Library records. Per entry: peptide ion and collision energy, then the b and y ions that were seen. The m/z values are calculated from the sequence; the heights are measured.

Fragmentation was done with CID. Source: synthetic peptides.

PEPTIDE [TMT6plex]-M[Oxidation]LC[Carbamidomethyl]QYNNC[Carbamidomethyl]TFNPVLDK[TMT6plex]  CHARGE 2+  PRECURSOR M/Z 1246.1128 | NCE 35
mass=376.276;height=999 <y1>
mass=491.303;height=500 <y2>
mass=604.387;height=500 <y3>
mass=800.508;height=999 <y5>
mass=914.551;height=749 <y6>
mass=1061.619;height=250 <y7>
mass=1162.667;height=500 <y8>
mass=1169.528;height=250 <b7>
mass=1322.698;height=250 <y9>
mass=1436.740;height=500 <y10>
mass=1550.783;height=500 <y11>
mass=1691.718;height=500 <b11>
mass=1713.847;height=250 <y12>

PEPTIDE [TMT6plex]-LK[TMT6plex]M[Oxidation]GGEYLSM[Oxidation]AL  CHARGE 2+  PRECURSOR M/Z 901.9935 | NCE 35
mass=343.254;height=41 <b1>
mass=350.174;height=31 <y3>
mass=437.206;height=41 <y4>
mass=545.820;height=163 <b6^2>
mass=550.291;height=20 <y5>
mass=627.352;height=224 <b7^2>
mass=683.894;height=469 <b8^2>
mass=700.512;height=122 <b2>
mass=713.354;height=92 <y6>
mass=727.410;height=510 <b9^2>
mass=730.870;height=10 <y11^2>
mass=800.928;height=744 <b10^2>
mass=836.446;height=999 <b11^2>
mass=842.396;height=41 <y7>
mass=847.548;height=92 <b3>
mass=961.591;height=20 <b5>
mass=1090.633;height=133 <b6>
mass=1103.475;height=31 <y10>
mass=1253.696;height=92 <b7>
mass=1366.781;height=153 <b8>
mass=1453.812;height=51 <b9>
mass=1460.733;height=31 <y11>

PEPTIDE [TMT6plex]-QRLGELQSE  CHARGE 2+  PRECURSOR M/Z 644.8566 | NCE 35
mass=235.092;height=46 <y2>
mass=342.721;height=31 <b4^2>
mass=358.229;height=77 <b1>
mass=363.151;height=15 <y3>
mass=407.243;height=400 <b5^2>
mass=463.785;height=200 <b6^2>
mass=476.235;height=46 <y4>
mass=514.330;height=446 <b2>
mass=527.814;height=891 <b7^2>
mass=571.330;height=553 <b8^2>
mass=605.278;height=200 <y5>
mass=627.414;height=999 <b3>
mass=662.299;height=31 <y6>
mass=684.435;height=46 <b4>
mass=775.383;height=46 <y7>
mass=813.478;height=108 <b5>
mass=926.562;height=123 <b6>
mass=931.484;height=92 <y8>
mass=1054.621;height=108 <b7>

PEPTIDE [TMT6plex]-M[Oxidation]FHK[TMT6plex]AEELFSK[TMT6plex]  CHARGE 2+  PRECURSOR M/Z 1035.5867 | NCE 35
mass=376.276;height=759 <y1>
mass=377.206;height=70 <b1>
mass=463.308;height=270 <y2>
mass=491.276;height=10 <y6^2>
mass=524.274;height=110 <b2>
mass=526.795;height=30 <y7^2>
mass=545.318;height=10 <b5^2>
mass=609.839;height=20 <b6^2>
mass=610.376;height=410 <y3>
mass=661.333;height=130 <b3>
mass=674.360;height=80 <b7^2>
mass=705.424;height=150 <y8^2>
mass=723.460;height=460 <y4>
mass=730.902;height=60 <b8^2>
mass=773.953;height=250 <y9^2>
mass=804.436;height=70 <b9^2>
mass=847.488;height=460 <y10^2>
mass=852.503;height=539 <y5>
mass=981.545;height=999 <y6>
mass=1018.591;height=749 <b4>
mass=1052.583;height=390 <y7>
mass=1089.628;height=120 <b5>
mass=1218.671;height=370 <b6>
mass=1347.713;height=230 <b7>
mass=1409.840;height=380 <y8>
mass=1460.797;height=150 <b8>
mass=1546.899;height=230 <y9>
mass=1607.866;height=140 <b9>
mass=1693.968;height=150 <y10>
mass=1694.898;height=180 <b10>

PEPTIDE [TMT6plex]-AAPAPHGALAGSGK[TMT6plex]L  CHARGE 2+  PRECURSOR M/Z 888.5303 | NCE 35
mass=301.207;height=230 <b1>
mass=372.244;height=539 <b2>
mass=416.237;height=10 <b7^2>
mass=469.297;height=110 <b3>
mass=489.360;height=50 <y2>
mass=501.811;height=20 <y9^2>
mass=540.334;height=599 <b4>
mass=546.381;height=170 <y3>
mass=570.340;height=70 <y10^2>
mass=615.843;height=20 <b12^2>
mass=618.867;height=350 <y11^2>
mass=633.413;height=140 <y4>
mass=637.387;height=60 <b5>
mass=644.354;height=80 <b13^2>
mass=654.385;height=50 <y12^2>
mass=690.435;height=579 <y5>
mass=702.912;height=470 <y13^2>
mass=738.430;height=519 <y14^2>
mass=761.472;height=490 <y6>
mass=774.446;height=300 <b6>
mass=822.983;height=839 <b14^2>
mass=831.467;height=410 <b7>
mass=902.505;height=150 <b8>
mass=945.593;height=180 <y8>
mass=1002.615;height=669 <y9>
mass=1015.589;height=220 <b9>
mass=1086.626;height=290 <b10>
mass=1139.673;height=130 <y10>
mass=1143.647;height=70 <b11>
mass=1230.679;height=50 <b12>
mass=1236.726;height=999 <y11>
mass=1287.701;height=20 <b13>
mass=1307.763;height=80 <y12>
mass=1404.816;height=869 <y13>
mass=1475.853;height=130 <y14>

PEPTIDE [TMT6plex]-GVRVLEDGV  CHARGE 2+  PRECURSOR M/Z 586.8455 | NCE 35
mass=377.760;height=20 <b5^2>
mass=386.260;height=10 <b2>
mass=442.282;height=100 <b6^2>
mass=499.795;height=999 <b7^2>
mass=528.306;height=60 <b8^2>

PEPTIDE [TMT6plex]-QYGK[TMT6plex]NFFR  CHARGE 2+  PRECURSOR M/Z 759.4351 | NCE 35
mass=322.187;height=70 <y2>
mass=358.229;height=699 <b1>
mass=468.289;height=70 <b4^2>
mass=469.256;height=150 <y3>
mass=470.782;height=40 <y5^2>
mass=499.293;height=110 <y6^2>
mass=521.292;height=240 <b2>
mass=525.311;height=120 <b5^2>
mass=578.314;height=80 <b3>
mass=580.824;height=180 <y7^2>
mass=583.299;height=260 <y4>
mass=598.845;height=509 <b6^2>
mass=672.379;height=809 <b7^2>
mass=935.571;height=100 <b4>
mass=940.557;height=100 <y5>
mass=997.578;height=609 <y6>
mass=1049.614;height=200 <b5>
mass=1160.641;height=999 <y7>
mass=1196.683;height=220 <b6>
mass=1343.751;height=789 <b7>

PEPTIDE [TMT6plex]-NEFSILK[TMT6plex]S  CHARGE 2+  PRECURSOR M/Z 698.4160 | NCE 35
mass=344.213;height=130 <b1>
mass=345.242;height=30 <y4^2>
mass=463.308;height=180 <y2>
mass=473.256;height=300 <b2>
mass=576.392;height=240 <y3>
mass=620.324;height=210 <b3>
mass=645.895;height=999 <b7^2>
mass=707.356;height=140 <b4>
mass=776.508;height=240 <y5>
mass=820.440;height=180 <b5>
mass=923.576;height=310 <y6>
mass=933.524;height=210 <b6>
mass=1052.619;height=110 <y7>

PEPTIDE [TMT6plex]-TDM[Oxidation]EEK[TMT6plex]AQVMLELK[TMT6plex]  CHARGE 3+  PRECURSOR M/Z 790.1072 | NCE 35
mass=376.276;height=999 <y1>
mass=446.245;height=749 <b2>
mass=489.360;height=749 <y2>
mass=604.815;height=500 <b6^2>
mass=618.402;height=500 <y3>
mass=704.363;height=749 <b8^2>
mass=722.323;height=749 <b4>
mass=731.486;height=749 <y4>
mass=753.897;height=999 <b9^2>
mass=759.478;height=999 <y9^2>
mass=819.418;height=500 <b10^2>
mass=823.999;height=500 <y10^2>
mass=862.527;height=749 <y5>
mass=875.960;height=500 <b11^2>
mass=940.481;height=749 <b12^2>
mass=961.595;height=749 <y6>
mass=1089.654;height=250 <y7>

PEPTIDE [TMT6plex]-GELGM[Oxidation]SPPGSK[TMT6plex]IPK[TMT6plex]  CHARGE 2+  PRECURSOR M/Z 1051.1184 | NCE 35
mass=376.276;height=70 <y1>
mass=416.234;height=140 <b2>
mass=473.328;height=999 <y2>
mass=529.318;height=140 <b3>
mass=586.413;height=270 <y3>
mass=592.892;height=20 <y7^2>
mass=641.418;height=300 <y8^2>
mass=684.934;height=100 <y9^2>
mass=733.375;height=140 <b5>
mass=758.452;height=180 <y10^2>
mass=786.963;height=50 <y11^2>
mass=814.958;height=320 <b12^2>
mass=820.407;height=320 <b6>
mass=843.505;height=120 <y12^2>
mass=863.484;height=30 <b13^2>
mass=908.026;height=40 <y13^2>
mass=917.460;height=40 <b7>
mass=943.670;height=130 <y4>
mass=1014.513;height=20 <b8>
mass=1030.703;height=110 <y5>
mass=1071.534;height=20 <b9>
mass=1087.724;height=110 <y6>
mass=1158.566;height=50 <b10>
mass=1184.777;height=170 <y7>
mass=1281.829;height=859 <y8>
mass=1368.861;height=210 <y9>
mass=1515.897;height=130 <y10>
mass=1572.918;height=50 <y11>
mass=1628.908;height=390 <b12>
mass=1686.002;height=20 <y12>

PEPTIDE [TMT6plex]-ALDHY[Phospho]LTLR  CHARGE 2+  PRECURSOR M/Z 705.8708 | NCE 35
mass=288.203;height=40 <y2>
mass=301.207;height=130 <b1>
mass=333.692;height=10 <b4^2>
mass=389.251;height=40 <y3>
mass=414.291;height=120 <b2>
mass=441.715;height=10 <y6^2>
mass=455.207;height=70 <b5^2>
mass=502.335;height=50 <y4>
mass=511.749;height=60 <b6^2>
mass=529.318;height=999 <b3>
mass=555.771;height=30 <y8^2>
mass=562.273;height=50 <b7^2>
mass=618.815;height=60 <b8^2>
mass=666.377;height=549 <b4>
mass=745.364;height=60 <y5>
mass=882.423;height=959 <y6>
mass=909.407;height=40 <b5>
mass=997.450;height=160 <y7>
mass=1022.491;height=50 <b6>
mass=1110.534;height=110 <y8>
mass=1123.539;height=20 <b7>
mass=1236.623;height=90 <b8>